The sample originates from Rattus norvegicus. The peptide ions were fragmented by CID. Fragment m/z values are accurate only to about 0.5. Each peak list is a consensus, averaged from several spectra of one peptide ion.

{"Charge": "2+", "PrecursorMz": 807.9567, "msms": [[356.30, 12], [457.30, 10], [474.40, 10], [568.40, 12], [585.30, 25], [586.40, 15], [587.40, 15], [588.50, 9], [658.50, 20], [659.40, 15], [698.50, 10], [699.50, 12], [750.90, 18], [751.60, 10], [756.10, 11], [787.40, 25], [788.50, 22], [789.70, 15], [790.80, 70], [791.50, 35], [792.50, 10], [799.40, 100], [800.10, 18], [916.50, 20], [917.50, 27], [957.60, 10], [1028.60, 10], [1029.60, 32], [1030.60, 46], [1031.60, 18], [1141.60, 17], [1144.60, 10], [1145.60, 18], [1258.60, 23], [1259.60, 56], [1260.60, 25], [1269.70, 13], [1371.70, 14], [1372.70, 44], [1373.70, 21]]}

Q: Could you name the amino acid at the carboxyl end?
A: The residue is lysine (K).

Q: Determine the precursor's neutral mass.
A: With 1.00728 as the proton mass, (m/z − 1.00728) × 2 = 1613.899 Da.

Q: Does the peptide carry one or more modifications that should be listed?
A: No reportable modification.

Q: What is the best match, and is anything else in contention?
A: NKLTELEEALQKAK (0.99)

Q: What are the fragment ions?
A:
474.40: y4
658.50: y6
787.40: y7
916.50: y8
1029.60: y9
1259.60: y11
1372.70: y12
750.90: y13++
356.30: b3
457.30: b4
699.50: b6
957.60: b8
1028.60: b9
1141.60: b10
1269.70: b11
568.40: b5-H2O
799.40: prec-H2O++
1260.60: y11 13C
1373.70: y12 13C